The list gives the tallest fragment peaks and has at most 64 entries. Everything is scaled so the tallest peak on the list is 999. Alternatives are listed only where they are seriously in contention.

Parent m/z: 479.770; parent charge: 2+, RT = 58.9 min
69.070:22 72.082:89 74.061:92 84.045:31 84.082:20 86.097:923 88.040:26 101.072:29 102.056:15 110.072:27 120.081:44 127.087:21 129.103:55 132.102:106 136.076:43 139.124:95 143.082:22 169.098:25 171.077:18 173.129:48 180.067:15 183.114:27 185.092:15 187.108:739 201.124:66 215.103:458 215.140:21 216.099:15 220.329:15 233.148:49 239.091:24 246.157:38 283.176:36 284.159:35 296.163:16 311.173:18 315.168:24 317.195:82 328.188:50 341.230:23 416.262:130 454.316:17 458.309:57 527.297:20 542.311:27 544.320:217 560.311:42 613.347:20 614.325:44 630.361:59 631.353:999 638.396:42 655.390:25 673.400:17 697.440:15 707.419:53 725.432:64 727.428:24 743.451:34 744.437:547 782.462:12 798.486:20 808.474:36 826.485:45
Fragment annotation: {"y2": 246.157, "y3": 317.195, "y4": 416.262, "y5": 544.320, "y6": 631.353, "y7": 744.437, "b2": 215.103, "b3": 328.188, "y5-NH3": 527.297, "y6-H2O": 613.347, "y6-NH3": 614.325, "y8-NH3": 826.485, "a1": 88.040, "a2": 187.108, "int(IS-CO)": 173.129, "int(IS-H2O)": 183.114, "int(IS)": 201.124, "int(SQ)": 216.099, "int(SQV)": 315.168, "V immonium": 72.082, "Q-NH3 immonium": 84.045, "L/I immonium": 86.097, "Q immonium": 101.072}
Possible peptides:
1. DVISQVARA, 0.99
Elemental formula: C40H71N13O14
Monoisotopic mass: 957.5243 Da
Intensity explained: 77%
Bond coverage: 6 of 8
Protein's organism: Homo sapiens
Order not fixed by the main ion series: D1-V2, R8-A9

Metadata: The sample material stems from Homo sapiens. Sample conditions: extract: MHC class I immunoprecipitated peptides. The samples were not digested with a protease. Analysis was carried out on orbitrap.